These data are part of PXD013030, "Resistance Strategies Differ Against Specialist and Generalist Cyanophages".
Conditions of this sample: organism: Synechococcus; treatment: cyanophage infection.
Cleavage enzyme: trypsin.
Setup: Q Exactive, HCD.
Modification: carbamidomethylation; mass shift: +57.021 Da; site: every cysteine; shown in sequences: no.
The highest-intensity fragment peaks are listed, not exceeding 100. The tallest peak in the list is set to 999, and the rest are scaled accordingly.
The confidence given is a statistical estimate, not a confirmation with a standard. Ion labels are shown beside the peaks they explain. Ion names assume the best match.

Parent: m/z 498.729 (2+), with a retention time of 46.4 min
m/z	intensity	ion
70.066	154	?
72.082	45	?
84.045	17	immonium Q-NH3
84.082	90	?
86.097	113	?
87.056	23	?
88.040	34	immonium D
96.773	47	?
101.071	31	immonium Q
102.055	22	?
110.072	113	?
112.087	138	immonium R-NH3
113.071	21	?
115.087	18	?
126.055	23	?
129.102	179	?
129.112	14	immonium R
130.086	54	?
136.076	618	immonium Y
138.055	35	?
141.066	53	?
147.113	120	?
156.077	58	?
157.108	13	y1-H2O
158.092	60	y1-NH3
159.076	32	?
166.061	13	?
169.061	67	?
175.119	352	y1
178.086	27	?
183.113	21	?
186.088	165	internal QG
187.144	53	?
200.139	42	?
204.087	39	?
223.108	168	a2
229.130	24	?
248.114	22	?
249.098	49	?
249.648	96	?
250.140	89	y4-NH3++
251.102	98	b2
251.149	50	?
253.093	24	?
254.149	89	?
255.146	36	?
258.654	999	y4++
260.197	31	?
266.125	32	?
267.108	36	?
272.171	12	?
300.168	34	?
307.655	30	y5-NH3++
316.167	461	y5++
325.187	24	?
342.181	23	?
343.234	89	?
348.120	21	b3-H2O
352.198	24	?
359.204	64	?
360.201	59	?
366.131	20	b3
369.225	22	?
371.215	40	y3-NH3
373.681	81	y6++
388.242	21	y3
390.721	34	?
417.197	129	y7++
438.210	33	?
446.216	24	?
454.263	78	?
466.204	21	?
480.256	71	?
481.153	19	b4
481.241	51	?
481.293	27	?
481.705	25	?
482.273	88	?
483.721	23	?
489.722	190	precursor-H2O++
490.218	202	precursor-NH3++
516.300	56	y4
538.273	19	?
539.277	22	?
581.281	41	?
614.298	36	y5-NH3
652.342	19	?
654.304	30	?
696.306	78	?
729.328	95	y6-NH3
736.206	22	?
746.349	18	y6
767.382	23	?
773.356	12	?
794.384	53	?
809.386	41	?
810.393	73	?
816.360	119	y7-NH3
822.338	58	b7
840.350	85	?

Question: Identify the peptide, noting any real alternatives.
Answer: YSDDQGRR, 99%

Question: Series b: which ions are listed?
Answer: b2, b3, b4 and b7.

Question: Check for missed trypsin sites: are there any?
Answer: Yes: after R7 (1 in all).

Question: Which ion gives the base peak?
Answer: Ion y4++ is the peak at m/z 258.654: the last 4 residues (QGRR), charge 2+.

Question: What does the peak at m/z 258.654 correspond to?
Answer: The signal at m/z 258.654 corresponds to y4++, namely the last 4 residues (QGRR), charge 2+.